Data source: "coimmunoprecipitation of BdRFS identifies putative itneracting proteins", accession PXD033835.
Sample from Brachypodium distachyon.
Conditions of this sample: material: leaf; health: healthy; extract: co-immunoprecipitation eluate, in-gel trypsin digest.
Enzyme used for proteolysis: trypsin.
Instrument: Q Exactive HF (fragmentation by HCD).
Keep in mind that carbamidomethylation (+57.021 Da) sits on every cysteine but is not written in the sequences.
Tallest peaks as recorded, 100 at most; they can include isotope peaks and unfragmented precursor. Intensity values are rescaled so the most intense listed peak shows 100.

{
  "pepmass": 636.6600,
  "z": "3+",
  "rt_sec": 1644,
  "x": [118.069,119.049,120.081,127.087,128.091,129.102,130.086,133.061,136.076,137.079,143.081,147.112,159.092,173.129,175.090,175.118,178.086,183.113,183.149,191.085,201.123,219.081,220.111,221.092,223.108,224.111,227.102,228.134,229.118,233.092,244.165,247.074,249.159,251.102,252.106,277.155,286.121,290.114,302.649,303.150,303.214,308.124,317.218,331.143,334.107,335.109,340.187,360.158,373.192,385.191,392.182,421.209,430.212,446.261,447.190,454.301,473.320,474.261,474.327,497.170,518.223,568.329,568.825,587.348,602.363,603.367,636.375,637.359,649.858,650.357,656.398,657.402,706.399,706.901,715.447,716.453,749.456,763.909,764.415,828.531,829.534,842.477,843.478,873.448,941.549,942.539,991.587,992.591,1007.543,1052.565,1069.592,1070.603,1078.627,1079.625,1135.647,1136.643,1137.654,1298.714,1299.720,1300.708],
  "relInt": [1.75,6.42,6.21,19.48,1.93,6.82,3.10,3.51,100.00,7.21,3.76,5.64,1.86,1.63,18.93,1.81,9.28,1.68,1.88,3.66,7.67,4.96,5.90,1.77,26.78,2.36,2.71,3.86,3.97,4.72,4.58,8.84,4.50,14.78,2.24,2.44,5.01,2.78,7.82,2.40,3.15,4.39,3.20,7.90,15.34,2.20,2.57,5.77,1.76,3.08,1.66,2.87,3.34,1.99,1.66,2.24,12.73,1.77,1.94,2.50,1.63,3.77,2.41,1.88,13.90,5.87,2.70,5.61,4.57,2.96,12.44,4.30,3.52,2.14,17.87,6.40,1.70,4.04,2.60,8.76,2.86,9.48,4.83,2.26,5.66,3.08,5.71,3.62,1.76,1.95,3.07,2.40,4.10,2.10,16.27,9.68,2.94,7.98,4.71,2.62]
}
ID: YSMDLYGSYIIEGLRK (confident)
Mods: none
Molecular formula: C87H134N20O26S
Explained intensity: 66%
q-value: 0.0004
Protein match: Soluble inorganic pyrophosphatase (LOC100821009, I1ID04)
Position in protein: 198-213
Precursor neutral mass: 1906.958 Da
Peak assignments:
y1-H2O 129.102
y1-NH3 130.086
immonium Y 136.076
immonium Y M+1 137.079
y1 147.112
SM-CO internal 191.085
DL-CO internal 201.123
SM internal 219.081
YG internal 221.092
a2 223.108
a2 M+1 224.111
DL internal 229.118
b2-H2O 233.092
MD internal 247.074
LY-CO internal 249.159
b2 251.102
b2 M+1 252.106
LY internal 277.155
YGS-H2O internal 290.114
y2 303.214
YGS internal 308.124
SMD internal 334.107
SMD internal M+1 335.109
MDL internal 360.158
DLY internal 392.182
LYGS internal 421.209
SMDL internal 447.190
y4 473.320
y4 M+1 474.327
b4 497.170
y10^2+ 568.329
y10^2+ M+1 568.825
y5 602.363
y5 M+1 603.367
y11^2+ 649.858
y11^2+ M+1 650.357
y12^2+ 706.399
y12^2+ M+1 706.901
y6 715.447
y6 M+1 716.453
y13^2+ 763.909
y13^2+ M+1 764.415
y7 828.531
y7 M+1 829.534
y8 991.587
y8 M+1 992.591
y9 1078.627
y9 M+1 1079.625
y10 1135.647
y10 M+1 1136.643
y10 M+2 1137.654
y11 1298.714
y11 M+1 1299.720